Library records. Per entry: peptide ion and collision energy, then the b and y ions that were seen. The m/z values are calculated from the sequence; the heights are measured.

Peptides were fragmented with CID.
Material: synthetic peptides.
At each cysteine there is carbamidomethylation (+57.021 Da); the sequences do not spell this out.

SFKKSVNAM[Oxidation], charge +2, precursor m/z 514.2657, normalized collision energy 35
166.053: 124 = y1
235.108: 103 = b2
237.090: 206 = y2
333.168: 10 = y6 2+
351.133: 113 = y3
363.203: 21 = b3
396.224: 21 = b7 2+
397.215: 999 = y7 2+
431.743: 134 = b8 2+
450.202: 93 = y4
470.750: 247 = y8 2+
491.298: 144 = b4
537.234: 62 = y5
578.330: 72 = b5
665.329: 453 = y6
677.398: 155 = b6
791.441: 268 = b7
793.424: 433 = y7
862.478: 340 = b8

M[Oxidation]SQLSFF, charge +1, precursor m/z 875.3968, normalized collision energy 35
363.133: 172 = b3
476.217: 276 = b4
513.271: 34 = y4
563.249: 276 = b5
641.329: 115 = y5
710.318: 999 = b6
728.361: 46 = y6

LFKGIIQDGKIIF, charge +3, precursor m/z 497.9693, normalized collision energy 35
166.086: 90 = y1
261.160: 30 = b2
279.170: 20 = y2
336.726: 50 = b6 2+
346.703: 10 = y6 2+
389.255: 10 = b3
392.254: 30 = y3
400.755: 160 = b7 2+
410.732: 160 = y7 2+
458.269: 110 = b8 2+
467.274: 80 = y8 2+
486.779: 20 = b9 2+
550.827: 20 = b10 2+
559.360: 80 = b5
577.371: 80 = y5
607.369: 100 = b11 2+
616.374: 200 = y11 2+
663.911: 999 = b12 2+
672.444: 140 = b6
689.908: 100 = y12 2+
692.398: 250 = y6
800.503: 20 = b7
820.456: 40 = y7